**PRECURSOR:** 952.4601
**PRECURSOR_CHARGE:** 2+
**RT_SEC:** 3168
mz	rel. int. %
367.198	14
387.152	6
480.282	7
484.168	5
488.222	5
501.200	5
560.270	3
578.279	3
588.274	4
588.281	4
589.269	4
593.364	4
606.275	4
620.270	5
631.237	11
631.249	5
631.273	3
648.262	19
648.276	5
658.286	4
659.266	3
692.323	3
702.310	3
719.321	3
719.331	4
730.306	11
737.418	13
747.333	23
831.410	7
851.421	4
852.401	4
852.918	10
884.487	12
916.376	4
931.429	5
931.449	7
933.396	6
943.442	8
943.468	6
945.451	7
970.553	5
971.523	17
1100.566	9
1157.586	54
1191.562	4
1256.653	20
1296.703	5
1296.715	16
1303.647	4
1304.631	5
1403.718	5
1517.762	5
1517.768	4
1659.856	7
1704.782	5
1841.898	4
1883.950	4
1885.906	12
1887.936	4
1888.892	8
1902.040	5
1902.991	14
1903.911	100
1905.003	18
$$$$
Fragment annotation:
m/z 1903.911: p
m/z 1157.586: y11
m/z 747.333: b7
m/z 1256.653: y12
m/z 648.262: b6
m/z 971.523: y9
m/z 367.198: y3
m/z 737.418: y7
m/z 884.487: y8
m/z 730.306: b7-NH3
m/z 631.237: b6-NH3
m/z 1100.566: y10
m/z 943.442: p-H2O++
m/z 480.282: y4
m/z 387.152: b4
m/z 933.396: b9
m/z 1403.718: y13
m/z 1517.762: y14
m/z 620.270: a6
m/z 501.200: b5
m/z 484.168: b5-NH3
m/z 593.364: y5
m/z 916.376: b9-NH3
Possible identities:
1. AEGENFVGESFGSIIGYK	0.99
Chemical formula: C86H126N20O29
Matched intensity: 61%
Bond coverage: 11 of 17
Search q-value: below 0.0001
Order not fixed by the main ion series: A1-E4, G12-S13, G16-K18

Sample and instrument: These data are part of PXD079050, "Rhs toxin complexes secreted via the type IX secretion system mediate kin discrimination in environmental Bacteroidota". Species: Chryseobacterium nematophagum. The sample: material: culture supernatant (secreted proteins); time: overnight culture; extract: TCA precipitation. Enzyme: trypsin. Instrument: timsTOF HT.